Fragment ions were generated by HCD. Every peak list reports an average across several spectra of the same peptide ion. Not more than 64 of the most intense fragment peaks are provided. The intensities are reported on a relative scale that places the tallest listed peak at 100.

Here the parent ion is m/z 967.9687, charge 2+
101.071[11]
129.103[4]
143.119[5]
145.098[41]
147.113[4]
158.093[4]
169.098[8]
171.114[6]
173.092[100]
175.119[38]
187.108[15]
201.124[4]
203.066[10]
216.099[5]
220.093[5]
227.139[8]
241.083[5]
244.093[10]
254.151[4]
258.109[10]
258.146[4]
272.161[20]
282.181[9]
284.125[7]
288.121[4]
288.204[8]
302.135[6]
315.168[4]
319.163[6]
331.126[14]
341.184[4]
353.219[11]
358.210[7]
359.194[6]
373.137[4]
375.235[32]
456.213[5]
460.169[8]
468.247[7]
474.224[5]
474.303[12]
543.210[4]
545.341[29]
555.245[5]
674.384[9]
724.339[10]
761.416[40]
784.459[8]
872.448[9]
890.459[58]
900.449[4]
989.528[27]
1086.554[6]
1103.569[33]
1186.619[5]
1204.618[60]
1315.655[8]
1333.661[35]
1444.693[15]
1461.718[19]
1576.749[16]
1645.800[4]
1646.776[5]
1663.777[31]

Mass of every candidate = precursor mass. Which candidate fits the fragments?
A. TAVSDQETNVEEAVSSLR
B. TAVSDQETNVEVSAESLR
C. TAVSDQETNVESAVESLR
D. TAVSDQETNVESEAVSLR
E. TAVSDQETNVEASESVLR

TAVSDQETNVESEAVSLR, choice D. Per candidate, the matched b and y ions number 16 for A, 16 for B, 17 for C, 19 for D and 16 for E.

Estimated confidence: 0.99
What each peak is: 101.071 is Imm-Q, 143.119 is int AV-CO, 145.098 is a2+, 158.093 is y1-NH3+, 169.098 is int VS-H2O, 171.114 is int AV, 173.092 is b2+, 175.119 is y1+, 187.108 is int VS, 201.124 is int SL, 203.066 is int SD, 216.099 is int TN, 244.093 is int DQ, 254.151 is b3-H2O+, 258.109 is int QE, 258.146 is int AVS, 272.161 is b3+, 284.125 is int VSD-H2O, 288.121 is int SEA, 288.204 is y2+, 302.135 is int VSD, 315.168 is int TNV, 331.126 is int SDQ, 341.184 is b4-H2O+, 358.210 is y3-NH3+, 359.194 is b4+, 373.137 is int DQE, 375.235 is y3+, 456.213 is b5-H2O+, 460.169 is int SDQE, 474.224 is b5+, 474.303 is y4+, 545.341 is y5+, 674.384 is y6+, 761.416 is y7+, 872.448 is y8-H2O+, 890.459 is y8+, 989.528 is y9+, 1103.569 is y10+, 1204.618 is y11+, 1315.655 is y12-H2O+, 1333.661 is y12+, 1444.693 is y13-NH3+, 1461.718 is y13+, 1576.749 is y14+, 1663.777 is y15+